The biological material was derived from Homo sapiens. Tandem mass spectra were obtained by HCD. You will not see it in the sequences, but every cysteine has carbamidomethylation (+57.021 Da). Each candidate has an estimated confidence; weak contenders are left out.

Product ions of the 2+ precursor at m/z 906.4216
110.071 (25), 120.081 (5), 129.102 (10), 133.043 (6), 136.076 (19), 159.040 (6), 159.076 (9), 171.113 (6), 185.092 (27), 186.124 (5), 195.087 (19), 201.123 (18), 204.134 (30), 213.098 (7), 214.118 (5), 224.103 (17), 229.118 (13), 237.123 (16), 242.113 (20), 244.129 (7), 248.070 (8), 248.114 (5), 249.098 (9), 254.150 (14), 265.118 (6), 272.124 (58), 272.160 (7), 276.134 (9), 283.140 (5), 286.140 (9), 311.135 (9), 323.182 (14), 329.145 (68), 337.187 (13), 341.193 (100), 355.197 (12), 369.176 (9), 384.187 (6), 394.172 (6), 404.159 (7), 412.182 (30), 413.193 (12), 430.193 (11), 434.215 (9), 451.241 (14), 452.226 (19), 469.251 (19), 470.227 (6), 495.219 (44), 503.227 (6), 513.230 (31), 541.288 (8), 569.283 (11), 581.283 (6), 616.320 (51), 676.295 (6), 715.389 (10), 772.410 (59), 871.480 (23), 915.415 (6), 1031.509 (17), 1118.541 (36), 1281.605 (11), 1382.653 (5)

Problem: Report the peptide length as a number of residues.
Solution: Number of residues: 16.

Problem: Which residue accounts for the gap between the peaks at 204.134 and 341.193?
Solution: A residue mass of 137.059, that of histidine (H), matches the observed gap of 137.059.

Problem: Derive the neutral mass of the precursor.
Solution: 1810.829 Da. Working: subtract the proton mass 1.00728 from the m/z, then multiply by 2.

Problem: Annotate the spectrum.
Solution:
y2 204.13
y3 341.19
y4 469.25
y5 616.32
y6 715.39
y7 772.41
y8 871.48
y9 1031.51
y10 1118.54
y11 1281.61
y12 1382.65
b1 159.04
b2 272.12
b3 329.15
b4 430.19
y1-H2O 129.10
y2-H2O 186.12
y3-H2O 323.18
y4-H2O 451.24
y4-NH3 452.23
b3-H2O 311.14
b4-H2O 412.18
b5-H2O 513.23
b6-H2O 676.30
a2 244.13
int(GT) 159.08
int(LG) 171.11
int(HG) 195.09
int(TY-CO) 237.12
int(SC) 248.07
int(LGT-H2O) 254.15
int(TY) 265.12
int(LGT) 272.16
int(FQ) 276.13
int(SCVG) 404.16
int(FQH) 413.19
imm(H) 110.07
imm(F) 120.08
imm(C(cam)) 133.04
imm(Y) 136.08

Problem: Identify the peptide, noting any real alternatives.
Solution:
1. [+43.0058]-DLGTTYSCVGVFQHGK (99%)